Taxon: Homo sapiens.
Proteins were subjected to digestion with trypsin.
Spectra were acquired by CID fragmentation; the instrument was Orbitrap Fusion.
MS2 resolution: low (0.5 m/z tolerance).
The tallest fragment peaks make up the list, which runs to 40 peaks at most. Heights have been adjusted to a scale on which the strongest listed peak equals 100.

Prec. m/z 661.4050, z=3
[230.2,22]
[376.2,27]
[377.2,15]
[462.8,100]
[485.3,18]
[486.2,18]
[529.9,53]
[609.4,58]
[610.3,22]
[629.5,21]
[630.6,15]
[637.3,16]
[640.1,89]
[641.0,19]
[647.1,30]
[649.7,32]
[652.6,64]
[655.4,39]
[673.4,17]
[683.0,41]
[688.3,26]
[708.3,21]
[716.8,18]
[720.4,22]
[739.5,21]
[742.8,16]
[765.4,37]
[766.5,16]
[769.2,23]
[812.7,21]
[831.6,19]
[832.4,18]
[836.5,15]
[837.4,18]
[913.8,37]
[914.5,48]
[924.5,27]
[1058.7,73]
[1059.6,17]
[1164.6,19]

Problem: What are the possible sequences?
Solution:
1. (+229.16)-EAHK(+229.16)PPVFIEK(+229.16) [99%]

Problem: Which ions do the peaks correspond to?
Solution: 462.8 [b4^2] | 1058.7 [y7] | 609.4 [b7^2] | 529.9 [y7^2] | 683.0 [b8^2] | 655.4 [precursor-H2O^3] | 765.4 [y4] | 924.5 [b4] | 376.2 [y1] | 708.3 [y8^2] | 739.5 [b9^2] | 812.7 [y10^2] | 1059.6 [y7 isotope] | 766.5 [y4 isotope]

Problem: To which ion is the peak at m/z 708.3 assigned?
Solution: m/z 708.3 is y8^2: the last 8 residues (KPPVFIEK), charge 2+.

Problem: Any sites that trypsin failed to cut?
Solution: None were missed.